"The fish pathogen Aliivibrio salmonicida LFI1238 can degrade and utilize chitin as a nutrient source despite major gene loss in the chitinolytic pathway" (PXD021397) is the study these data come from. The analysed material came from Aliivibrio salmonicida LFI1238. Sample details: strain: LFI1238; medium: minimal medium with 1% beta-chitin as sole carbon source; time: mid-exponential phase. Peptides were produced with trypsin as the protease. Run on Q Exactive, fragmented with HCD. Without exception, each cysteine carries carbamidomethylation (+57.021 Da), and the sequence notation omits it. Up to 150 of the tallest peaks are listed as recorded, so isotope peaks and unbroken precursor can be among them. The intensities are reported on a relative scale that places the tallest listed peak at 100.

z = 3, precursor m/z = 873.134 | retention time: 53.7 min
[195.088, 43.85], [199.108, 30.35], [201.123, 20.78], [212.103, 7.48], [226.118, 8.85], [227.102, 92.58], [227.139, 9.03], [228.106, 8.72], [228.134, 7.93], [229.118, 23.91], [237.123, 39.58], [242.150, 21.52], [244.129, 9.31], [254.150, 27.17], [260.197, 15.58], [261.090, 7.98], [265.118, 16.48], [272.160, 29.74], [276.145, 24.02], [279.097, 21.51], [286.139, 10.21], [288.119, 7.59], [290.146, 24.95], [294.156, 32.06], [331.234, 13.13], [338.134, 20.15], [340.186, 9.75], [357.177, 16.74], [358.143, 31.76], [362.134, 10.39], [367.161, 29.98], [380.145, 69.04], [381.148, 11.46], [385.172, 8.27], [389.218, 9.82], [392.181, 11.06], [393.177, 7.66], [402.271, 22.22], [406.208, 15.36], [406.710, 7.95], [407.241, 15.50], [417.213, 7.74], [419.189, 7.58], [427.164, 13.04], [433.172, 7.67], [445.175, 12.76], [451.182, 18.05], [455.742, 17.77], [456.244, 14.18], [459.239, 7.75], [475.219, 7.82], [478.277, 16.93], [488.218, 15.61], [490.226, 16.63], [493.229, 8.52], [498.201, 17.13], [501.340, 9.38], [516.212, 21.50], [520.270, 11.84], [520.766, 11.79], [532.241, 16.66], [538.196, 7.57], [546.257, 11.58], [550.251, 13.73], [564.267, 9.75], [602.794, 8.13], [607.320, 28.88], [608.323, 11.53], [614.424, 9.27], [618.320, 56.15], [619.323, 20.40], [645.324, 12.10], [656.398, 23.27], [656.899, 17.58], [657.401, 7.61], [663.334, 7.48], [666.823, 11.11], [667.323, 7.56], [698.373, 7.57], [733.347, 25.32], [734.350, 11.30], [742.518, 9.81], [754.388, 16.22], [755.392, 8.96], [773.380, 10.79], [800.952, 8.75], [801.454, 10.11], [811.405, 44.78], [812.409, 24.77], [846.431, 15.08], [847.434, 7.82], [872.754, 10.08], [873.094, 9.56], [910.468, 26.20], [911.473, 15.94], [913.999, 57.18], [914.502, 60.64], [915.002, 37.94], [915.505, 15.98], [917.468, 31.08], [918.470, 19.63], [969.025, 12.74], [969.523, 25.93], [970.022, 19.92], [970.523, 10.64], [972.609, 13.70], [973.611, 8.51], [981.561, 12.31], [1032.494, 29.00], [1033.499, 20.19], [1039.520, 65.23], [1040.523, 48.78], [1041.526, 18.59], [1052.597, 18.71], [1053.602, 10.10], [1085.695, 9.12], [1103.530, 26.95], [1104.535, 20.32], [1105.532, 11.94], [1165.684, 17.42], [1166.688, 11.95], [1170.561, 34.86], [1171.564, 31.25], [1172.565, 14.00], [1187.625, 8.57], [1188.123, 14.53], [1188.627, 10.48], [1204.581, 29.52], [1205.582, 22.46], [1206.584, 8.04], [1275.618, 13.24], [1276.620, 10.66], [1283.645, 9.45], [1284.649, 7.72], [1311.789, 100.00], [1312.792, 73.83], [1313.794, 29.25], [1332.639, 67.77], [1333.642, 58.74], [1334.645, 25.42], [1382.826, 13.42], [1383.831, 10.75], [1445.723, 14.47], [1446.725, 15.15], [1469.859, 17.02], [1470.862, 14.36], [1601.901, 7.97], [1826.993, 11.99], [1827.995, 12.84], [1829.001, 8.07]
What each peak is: int VAA 242.150 | b3-H2O 254.150 | y2 260.197 | b3 272.160 | y3 331.234 | int PEL 340.186 | int DLQ 357.177 | int PEM 358.143 | int TYD-H2O 362.134 | int TYD 380.145 | int TYD iso1 381.148 | int SAPE 385.172 | int YDL 392.181 | y4 402.271 | b4-H2O 417.213 | int PEMS 445.175 | int ATYD 451.182 | int TYDL 493.229 | y5 501.340 | int PEMSA 516.212 | b5-H2O 532.241 | b5 550.251 | y6 614.424 | b6-H2O 645.324 | y12++ 656.398 | y12++ iso1 656.899 | y12++ iso2 657.401 | b6 663.334 | int PELTEK 698.373 | y7 742.518 | b7-H2O 773.380 | y15++ 800.952 | y15++ iso1 801.454 | y17++ 913.999 | y17++ iso1 914.502 | y17++ iso2 915.002 | y17++ iso3 915.505 | y18-H2O++ 969.025 | y18-NH3++ 969.523 | y18-NH3++ iso1 970.022 | y18-NH3++ iso2 970.523 | y9 972.609 | y9 iso1 973.611 | y10 1085.695 | y12 1311.789 | y12 iso1 1312.792 | y12 iso2 1313.794 | y13 1382.826 | y13 iso1 1383.831 | y14 1469.859 | y14 iso1 1470.862 | y17 1826.993 | y17 iso1 1827.995 | y17 iso2 1829.001
Proposed peptides: {"VATYDLQPEMSAPELTEKLVAAIK": 0.99}
Modifications: none; Elemental formula: C117H193N27O38S; Theoretical neutral mass: 2616.3721 Da; Bond coverage: 16 of 23; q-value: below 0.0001; Source protein: 2,3-bisphosphoglycerate-independent phosphoglycerate mutase (gpmI, B6EHF5); Organism: Aliivibrio salmonicida; Precursor neutral mass: 2616.380 Da
Likely co-fragmented peptide: HGVLAEFGVEMIGATADAIDKAEDR (3+), giving b2 195.088 | y2 290.146 | b3 294.156 | b4 407.241 | y3 419.189 | b5 478.277 | y4 490.226 | b6 607.320 | y5 618.320 | y6 733.347 | b7 754.388 | b8 811.405 | y7 846.431 | y8 917.468 | y9 1032.494 | b10 1039.520 | y10 1103.530 | b11 1170.561 | y11 1204.581 | y12 1275.618 | b12 1283.645 | y13 1332.639 | y14 1445.723